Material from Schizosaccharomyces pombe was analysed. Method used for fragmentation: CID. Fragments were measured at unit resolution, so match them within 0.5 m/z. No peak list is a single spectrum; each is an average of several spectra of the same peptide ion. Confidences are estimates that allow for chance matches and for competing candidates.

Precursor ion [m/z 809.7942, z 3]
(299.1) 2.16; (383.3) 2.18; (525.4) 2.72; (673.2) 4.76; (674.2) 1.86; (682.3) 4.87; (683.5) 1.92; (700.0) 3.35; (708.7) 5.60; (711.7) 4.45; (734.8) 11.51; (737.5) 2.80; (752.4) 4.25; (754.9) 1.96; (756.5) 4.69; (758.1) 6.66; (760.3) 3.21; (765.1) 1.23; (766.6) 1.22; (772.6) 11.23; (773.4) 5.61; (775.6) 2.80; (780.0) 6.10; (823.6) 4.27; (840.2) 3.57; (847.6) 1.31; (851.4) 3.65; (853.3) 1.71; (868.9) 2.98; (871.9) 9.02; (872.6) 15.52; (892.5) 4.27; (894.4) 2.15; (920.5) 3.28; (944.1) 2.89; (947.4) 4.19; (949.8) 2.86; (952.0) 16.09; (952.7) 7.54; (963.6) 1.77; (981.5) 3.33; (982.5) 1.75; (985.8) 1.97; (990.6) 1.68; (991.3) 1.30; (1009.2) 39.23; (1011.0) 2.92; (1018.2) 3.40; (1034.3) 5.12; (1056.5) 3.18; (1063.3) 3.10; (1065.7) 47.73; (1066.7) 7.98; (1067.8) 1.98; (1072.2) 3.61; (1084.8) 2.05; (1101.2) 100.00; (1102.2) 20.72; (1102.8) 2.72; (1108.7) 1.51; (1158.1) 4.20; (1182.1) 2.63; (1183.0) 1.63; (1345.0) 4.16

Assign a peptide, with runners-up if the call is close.
ILALNC(cam)LITAYSLSVLHLDGIK
ID confidence: 0.99
Lower-ranked matches: n/a

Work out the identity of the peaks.
| m/z | ion |
|---|---|
| 682.3 | y6 |
| 981.5 | y9 |
| 871.9 | y16(2+) |
| 952.0 | y17(2+) |
| 1009.2 | y18(2+) |
| 1065.7 | y19(2+) |
| 1101.2 | y20(2+) |
| 734.8 | y20(3+) |
| 525.4 | b5 |
| 1084.8 | b20(2+) |
| 982.5 | y9+i |

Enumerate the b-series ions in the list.
b5 and b20.

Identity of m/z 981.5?
Ion: y9. m/z: 981.5. Corresponds to the last 9 residues (SVLHLDGIK), charge 1+.